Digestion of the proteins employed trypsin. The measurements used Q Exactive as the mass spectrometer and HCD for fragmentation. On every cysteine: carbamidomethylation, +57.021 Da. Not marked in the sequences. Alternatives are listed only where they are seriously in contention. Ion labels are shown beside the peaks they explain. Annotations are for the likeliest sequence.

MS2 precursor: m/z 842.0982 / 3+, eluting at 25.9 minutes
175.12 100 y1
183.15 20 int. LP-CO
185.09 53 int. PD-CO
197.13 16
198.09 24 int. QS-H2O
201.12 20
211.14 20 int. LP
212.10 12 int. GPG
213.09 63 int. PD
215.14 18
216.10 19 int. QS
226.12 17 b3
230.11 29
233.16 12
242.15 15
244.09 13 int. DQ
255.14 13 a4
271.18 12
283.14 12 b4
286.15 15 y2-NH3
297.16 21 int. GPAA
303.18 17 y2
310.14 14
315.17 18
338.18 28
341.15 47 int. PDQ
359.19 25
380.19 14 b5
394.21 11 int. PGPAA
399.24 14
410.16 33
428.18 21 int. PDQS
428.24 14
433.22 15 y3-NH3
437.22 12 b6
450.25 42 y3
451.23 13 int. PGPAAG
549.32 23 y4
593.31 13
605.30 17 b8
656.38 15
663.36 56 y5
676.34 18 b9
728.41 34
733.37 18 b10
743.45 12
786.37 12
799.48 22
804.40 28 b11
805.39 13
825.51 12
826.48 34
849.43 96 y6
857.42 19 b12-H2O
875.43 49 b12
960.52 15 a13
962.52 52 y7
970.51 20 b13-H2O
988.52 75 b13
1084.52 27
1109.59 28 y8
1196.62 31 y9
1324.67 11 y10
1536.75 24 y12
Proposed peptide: PGAGPGPAAGAALPDQSFLWNVFQR
Est. probability: 99%
PTMs: none
Formula: C116H170N32O32
Calculated mass: 2523.2659 Da
Precursor mass error: +2.7 ppm
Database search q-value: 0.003
Source protein: Programmed cell death protein 6 (PDCD6, O75340)
Species: Homo sapiens
Peptide ends: one end was not made by the enzyme